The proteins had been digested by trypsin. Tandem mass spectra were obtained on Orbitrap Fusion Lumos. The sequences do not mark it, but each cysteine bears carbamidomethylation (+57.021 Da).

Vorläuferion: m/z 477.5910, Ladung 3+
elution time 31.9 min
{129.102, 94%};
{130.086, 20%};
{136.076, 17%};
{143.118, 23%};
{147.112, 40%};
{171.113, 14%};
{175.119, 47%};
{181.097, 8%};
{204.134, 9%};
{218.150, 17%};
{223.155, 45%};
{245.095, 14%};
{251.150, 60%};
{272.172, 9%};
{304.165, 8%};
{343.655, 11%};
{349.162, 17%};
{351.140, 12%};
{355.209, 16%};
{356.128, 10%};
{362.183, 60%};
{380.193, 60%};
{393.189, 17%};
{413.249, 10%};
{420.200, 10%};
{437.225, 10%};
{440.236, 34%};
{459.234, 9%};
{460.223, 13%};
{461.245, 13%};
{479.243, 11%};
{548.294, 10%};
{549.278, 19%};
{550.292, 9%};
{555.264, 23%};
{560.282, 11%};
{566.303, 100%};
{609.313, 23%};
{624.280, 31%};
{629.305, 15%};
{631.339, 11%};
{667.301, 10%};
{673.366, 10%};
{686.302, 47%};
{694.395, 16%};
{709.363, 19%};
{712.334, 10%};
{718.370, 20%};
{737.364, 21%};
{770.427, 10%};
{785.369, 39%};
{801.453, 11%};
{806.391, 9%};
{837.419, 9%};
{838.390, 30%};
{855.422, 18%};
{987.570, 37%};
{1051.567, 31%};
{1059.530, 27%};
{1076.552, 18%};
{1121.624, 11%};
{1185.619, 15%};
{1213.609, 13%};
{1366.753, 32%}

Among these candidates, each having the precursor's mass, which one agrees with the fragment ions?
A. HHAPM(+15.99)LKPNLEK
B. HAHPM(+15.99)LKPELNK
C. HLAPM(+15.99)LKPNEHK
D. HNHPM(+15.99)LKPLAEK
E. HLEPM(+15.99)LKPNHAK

HLEPM(+15.99)LKPNHAK, labeled E. A count of matched b and y ions gives 1 for A, 1 for B, 2 for C, 1 for D and 12 for E.

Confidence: 0.99
Peak identities: 147.11 = y1; 218.15 = y2; 355.21 = y3; 566.30 = y5; 694.40 = y6; 1051.57 = y9; 251.15 = b2; 380.19 = b3; 624.28 = b5; 737.36 = b6; 1076.55 = b9; 1213.61 = b10; 129.10 = y1-18; 130.09 = y1-17; 549.28 = y5-17; 987.57 = y9-64; 362.18 = b3-18; 459.23 = b4-18; 560.28 = b5-64; 673.37 = b6-64; 1059.53 = b9-17; 223.16 = a2; 1185.62 = a10; 245.10 = int(PM(+15.99)); 349.16 = int(PNH); 420.20 = int(PNHA)